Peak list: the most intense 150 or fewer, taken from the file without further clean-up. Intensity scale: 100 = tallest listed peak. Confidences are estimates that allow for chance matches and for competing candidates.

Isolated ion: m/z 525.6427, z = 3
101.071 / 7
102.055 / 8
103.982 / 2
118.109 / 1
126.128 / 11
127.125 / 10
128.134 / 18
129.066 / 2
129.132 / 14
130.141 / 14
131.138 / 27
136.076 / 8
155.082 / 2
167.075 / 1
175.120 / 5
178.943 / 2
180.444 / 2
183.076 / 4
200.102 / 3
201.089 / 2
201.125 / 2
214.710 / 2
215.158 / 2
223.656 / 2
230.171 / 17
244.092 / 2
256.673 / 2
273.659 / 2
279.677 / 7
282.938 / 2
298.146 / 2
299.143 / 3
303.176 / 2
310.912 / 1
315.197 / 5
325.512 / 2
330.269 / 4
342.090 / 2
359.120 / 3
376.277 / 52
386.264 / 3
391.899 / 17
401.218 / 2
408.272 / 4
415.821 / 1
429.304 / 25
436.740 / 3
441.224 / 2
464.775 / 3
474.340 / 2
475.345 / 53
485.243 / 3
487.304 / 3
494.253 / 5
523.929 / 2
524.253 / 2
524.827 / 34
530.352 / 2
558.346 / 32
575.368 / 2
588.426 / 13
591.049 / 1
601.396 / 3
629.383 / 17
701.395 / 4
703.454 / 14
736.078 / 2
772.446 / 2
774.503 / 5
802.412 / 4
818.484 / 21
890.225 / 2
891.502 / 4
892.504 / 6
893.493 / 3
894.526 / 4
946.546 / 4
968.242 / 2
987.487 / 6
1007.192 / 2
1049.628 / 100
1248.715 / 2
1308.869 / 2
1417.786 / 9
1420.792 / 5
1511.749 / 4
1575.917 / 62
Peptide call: AK(tmt)EAQDDLVK(tmt) [0.99]
Elemental formula: C63[13C]8H121N15[15N]2O22; Mass error: -1.2 ppm; Residues whose order the peaks leave open: A1-K2
Fragment matches: 376.277 y_1 +K(tmt), 475.345 y_2 +V, 588.426 y_3 +L, 703.454 y_4 +D, 818.484 y_5 +D, 946.546 y_6 +Q, 429.304 b_2 +AK(tmt), 215.158 b_2 2+, 558.346 b_3 +E, 279.677 b_3 2+, 629.383 b_4 +A, 315.197 b_4 2+, 436.740 b_6 2+ +QD, 987.487 b_7 +D, 494.253 b_7 2+, 464.775 y_6-H2O 2+, 485.243 b_7-H2O 2+, 530.352 a_3, 183.076 internal-EA-H2O, 200.102 internal-AQ, 201.089 internal-EA, 244.092 internal-QD, 359.120 internal-QDD, 101.071 imm Q, 102.055 imm E, 230.171 tag ion, 126.128 tag reporter, 127.125 tag reporter, 128.134 tag reporter, 129.132 tag reporter, 130.141 tag reporter, 131.138 tag reporter

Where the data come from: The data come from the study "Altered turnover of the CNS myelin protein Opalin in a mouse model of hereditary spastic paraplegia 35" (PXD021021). Material from Mus musculus was analysed. Protease used: trypsin. The instrument was LTQ Orbitrap Velos. The software merged each recognised isotope cluster into one peak at charge 1.